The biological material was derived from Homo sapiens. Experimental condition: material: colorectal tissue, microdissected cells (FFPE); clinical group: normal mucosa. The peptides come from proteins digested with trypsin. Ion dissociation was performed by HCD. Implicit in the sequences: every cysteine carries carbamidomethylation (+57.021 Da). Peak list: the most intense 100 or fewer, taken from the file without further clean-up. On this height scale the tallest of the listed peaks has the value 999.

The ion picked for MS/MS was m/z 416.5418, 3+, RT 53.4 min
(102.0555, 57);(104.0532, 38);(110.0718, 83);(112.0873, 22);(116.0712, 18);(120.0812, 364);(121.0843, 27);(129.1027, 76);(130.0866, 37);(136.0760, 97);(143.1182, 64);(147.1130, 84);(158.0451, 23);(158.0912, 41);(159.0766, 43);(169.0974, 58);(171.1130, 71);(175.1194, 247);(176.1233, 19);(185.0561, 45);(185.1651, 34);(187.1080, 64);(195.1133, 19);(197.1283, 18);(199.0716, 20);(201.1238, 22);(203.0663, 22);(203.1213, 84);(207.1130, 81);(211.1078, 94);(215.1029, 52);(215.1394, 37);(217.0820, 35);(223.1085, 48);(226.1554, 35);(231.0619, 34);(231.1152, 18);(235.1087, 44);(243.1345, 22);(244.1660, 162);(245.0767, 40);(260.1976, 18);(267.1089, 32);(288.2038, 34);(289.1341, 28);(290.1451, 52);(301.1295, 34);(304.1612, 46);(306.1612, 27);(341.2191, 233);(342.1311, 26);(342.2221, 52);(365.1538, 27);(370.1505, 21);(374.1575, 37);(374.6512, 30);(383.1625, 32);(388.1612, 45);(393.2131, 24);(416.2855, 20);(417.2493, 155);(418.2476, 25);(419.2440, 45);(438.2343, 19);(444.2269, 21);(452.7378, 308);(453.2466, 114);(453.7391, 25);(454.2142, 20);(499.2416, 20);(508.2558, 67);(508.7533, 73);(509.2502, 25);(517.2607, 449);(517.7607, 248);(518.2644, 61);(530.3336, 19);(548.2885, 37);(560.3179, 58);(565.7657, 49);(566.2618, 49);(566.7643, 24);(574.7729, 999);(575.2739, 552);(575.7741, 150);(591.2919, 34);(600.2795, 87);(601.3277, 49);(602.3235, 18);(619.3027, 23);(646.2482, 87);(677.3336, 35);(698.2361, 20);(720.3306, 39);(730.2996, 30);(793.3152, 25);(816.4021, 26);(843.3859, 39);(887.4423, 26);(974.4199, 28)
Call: VN[Deamidated]EAREELMR
Probability correct: 99%
Modified residues: deamidation on N2; Formula: C50H86N16O19S; Theoretical neutral mass: 1246.5976 Da; Error: +4.8 ppm; Share of listed intensity explained: 52%; Bond coverage: 8 of 9
Fragment annotation:
175.1194: y1
306.1612: y2
419.2440: y3
548.2885: y4
677.3336: y5
452.7378: y7^2
517.2607: y8^2
574.7729: y9^2
215.1029: b2
158.0912: y1-17
289.1341: y2-17
816.4021: y6-17
887.4423: y7-17
444.2269: y7-17^2
508.2558: y8-18^2
565.7657: y9-18^2
187.1080: a2
215.1394: internal EL-28
217.0820: internal N[Deamidated]E-28
243.1345: internal EL
245.0767: internal N[Deamidated]E
102.0555: imm E
104.0532: imm M
112.0873: imm R-17
176.1233: y1 13C
508.7533: y8-18^2 13C
509.2502: y8-18^2 13C2
517.7607: y8^2 13C
518.2644: y8^2 13C2
575.2739: y9^2 13C
575.7741: y9^2 13C2